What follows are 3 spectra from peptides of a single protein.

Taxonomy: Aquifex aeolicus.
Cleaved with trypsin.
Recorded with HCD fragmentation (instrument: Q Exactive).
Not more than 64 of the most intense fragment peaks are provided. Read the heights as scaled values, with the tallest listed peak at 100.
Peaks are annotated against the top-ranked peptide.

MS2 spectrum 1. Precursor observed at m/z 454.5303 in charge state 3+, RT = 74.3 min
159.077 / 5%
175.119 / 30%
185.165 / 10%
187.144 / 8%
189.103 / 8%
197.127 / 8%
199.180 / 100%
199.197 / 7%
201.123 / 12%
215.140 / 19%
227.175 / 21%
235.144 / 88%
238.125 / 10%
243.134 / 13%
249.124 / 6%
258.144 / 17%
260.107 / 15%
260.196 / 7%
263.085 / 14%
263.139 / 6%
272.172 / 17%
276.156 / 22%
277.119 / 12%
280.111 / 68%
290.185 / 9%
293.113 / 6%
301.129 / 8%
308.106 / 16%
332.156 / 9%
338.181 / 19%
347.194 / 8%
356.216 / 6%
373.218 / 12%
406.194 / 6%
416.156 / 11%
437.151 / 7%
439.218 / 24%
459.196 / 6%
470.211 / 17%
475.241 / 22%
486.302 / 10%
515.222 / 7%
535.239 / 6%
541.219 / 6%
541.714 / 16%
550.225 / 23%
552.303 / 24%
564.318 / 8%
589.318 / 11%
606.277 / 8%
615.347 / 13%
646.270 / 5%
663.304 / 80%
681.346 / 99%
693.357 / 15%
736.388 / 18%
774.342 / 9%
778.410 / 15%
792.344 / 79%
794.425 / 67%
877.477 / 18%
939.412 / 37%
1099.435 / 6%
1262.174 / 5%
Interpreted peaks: 175.119: y1 +R, 338.181: y2 +Y, 475.241: y3 +H, 238.125: y3(2+), 606.277: y4 +M, 663.304: y5 +G, 332.156: y5(2+), 792.344: y6 +E, 939.412: y7 +F, 470.211: y7(2+), 1099.435: y8 +C(cam), 550.225: y8(2+), 263.139: b2 +YV, 646.270: y5-NH3, 774.342: y6-H2O, 541.219: y8-H2O(2+), 541.714: y8-NH3(2+), 235.144: a2, 437.151: internal C(cam)FE
Leading candidate: YVC(cam)FEGMHYR
Conf.: 0.99
Other possibilities: nothing close

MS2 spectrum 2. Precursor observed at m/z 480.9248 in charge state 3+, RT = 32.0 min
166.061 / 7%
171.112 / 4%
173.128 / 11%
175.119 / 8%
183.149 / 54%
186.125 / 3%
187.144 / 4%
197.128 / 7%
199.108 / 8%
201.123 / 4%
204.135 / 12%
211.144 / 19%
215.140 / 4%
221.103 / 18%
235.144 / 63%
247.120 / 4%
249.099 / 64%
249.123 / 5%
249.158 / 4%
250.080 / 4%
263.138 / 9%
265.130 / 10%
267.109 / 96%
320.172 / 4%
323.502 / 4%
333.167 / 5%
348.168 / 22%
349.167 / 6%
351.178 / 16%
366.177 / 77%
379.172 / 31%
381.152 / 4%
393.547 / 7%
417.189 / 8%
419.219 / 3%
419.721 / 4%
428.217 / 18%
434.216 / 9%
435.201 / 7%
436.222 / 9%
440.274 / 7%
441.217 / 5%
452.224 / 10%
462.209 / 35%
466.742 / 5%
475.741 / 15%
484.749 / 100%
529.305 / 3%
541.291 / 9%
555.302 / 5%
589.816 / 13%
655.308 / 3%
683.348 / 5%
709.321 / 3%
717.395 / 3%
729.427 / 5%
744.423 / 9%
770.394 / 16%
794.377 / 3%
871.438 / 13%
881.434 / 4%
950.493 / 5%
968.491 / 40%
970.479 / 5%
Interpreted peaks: 175.119: y1 +R, 440.274: y3 +HK, 555.302: y4 +D, 770.394: y6 +SQ, 871.438: y7 +T, 436.222: y7(2+), 968.491: y8 +P, 484.749: y8(2+), 541.291: y9(2+) +L, 589.816: y10(2+) +P, 393.547: y10(3+), 263.138: b2 +YV, 475.741: y8-H2O(2+), 235.144: a2, 381.152: internal QDH
Leading candidate: YVPLPTSQDHKR
Conf.: 0.99
Other possibilities: nothing close

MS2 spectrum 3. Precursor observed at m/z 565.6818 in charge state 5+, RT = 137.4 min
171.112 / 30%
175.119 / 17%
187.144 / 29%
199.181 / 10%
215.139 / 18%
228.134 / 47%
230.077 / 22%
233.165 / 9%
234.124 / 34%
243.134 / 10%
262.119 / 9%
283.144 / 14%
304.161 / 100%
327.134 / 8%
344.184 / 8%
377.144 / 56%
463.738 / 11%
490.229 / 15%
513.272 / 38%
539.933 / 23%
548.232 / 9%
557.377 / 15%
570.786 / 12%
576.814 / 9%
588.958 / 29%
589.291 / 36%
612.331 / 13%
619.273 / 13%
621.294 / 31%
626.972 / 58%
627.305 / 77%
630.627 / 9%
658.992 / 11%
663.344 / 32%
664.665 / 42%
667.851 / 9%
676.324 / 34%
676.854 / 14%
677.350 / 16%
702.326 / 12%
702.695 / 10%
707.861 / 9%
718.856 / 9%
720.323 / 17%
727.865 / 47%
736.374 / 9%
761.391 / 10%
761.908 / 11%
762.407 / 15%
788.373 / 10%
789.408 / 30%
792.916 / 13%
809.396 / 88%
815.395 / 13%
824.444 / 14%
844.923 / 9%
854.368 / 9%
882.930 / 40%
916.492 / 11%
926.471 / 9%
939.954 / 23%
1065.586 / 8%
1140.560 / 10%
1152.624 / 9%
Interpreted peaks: 175.119: y1 +R, 304.161: y2 +E, 548.232: y4 +ED, 676.324: y5 +K, 789.408: y6 +I, 926.471: y7 +H, 463.738: y7(2+), 513.272: y8(2+) +V, 1140.560: y9 +D, 570.786: y9(2+), 663.344: y11(2+) +GK, 727.865: y12(2+) +E, 809.396: y13(2+) +Y, 539.933: y13(3+), 882.930: y14(2+) +F, 588.958: y14(3+), 939.954: y15(2+) +N, 626.972: y15(3+), 664.665: y16(3+) +L, 230.077: b2 +ND, 377.144: b3 +F, 490.229: b4 +L, 619.273: b5 +E, 720.323: b6 +T, 718.856: y12-H2O(2+), 815.395: b7-H2O, 187.144: internal TL-CO, 215.139: internal TL, 234.124: internal NF-CO, 243.134: internal LE, 262.119: internal NF, 344.184: internal LET, 589.291: y14(3+) isotope, 627.305: y15(3+) isotope
Leading candidate: NDFLETLLNFYEGKDVHIKEDER
Conf.: 0.99
Other possibilities: nothing close
Apparently also in the isolation window: GLGLEASGALFHFFVK, 3+, precursor 564.98. Ions: 171.112: b2, 228.134: b3, 824.444: y6, 1065.586: y9, 1152.624: y10

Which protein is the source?
Phosphoribosylamine--glycine ligase (purD, O66949).

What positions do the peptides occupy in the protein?
YVPLPTSQDHKR (204-215), NDFLETLLNFYEGKDVHIKEDER (302-324), YVCFEGMHYR (402-411).

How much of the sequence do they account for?
Coverage = 45/424 residues = 11%.